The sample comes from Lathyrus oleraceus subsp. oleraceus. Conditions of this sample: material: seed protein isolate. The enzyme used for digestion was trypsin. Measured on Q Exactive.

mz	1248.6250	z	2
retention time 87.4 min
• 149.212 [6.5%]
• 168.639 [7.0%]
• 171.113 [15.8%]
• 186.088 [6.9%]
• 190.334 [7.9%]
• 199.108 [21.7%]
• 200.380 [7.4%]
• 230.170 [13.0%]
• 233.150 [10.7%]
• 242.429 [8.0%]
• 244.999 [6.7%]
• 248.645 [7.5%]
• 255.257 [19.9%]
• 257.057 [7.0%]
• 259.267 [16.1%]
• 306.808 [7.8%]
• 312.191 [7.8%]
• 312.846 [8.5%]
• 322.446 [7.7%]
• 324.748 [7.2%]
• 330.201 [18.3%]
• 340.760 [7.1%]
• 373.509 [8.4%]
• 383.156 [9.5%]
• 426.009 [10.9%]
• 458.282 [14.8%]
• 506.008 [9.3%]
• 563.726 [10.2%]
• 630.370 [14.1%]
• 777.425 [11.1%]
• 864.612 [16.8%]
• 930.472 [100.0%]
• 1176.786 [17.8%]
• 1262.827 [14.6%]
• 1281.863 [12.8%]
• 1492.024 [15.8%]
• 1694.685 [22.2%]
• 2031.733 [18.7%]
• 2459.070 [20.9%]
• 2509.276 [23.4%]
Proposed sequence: [+229.1629]-LDATANDIPSDTFEVQGYPTL (0.90)
Modified residues: a TMT 6/10/11-plex tag on the N-terminus | Share of listed intensity explained: 33% | Bond coverage: 6 of 20 | Neutral mass: 2495.235 Da | Cleavage: one end was not made by the enzyme | Residues whose order the peaks leave open: L1-D2, A3-T4, A5-D7, I8-E14, V15-Y18, T20-L21
Peak assignments: 233.150 -> y2 | 330.201 -> y3 | 777.425 -> y7 | 458.282 -> b2 | 630.370 -> b4 | 930.472 -> b7 | 312.191 -> y3-H2O | 230.170 -> intact tag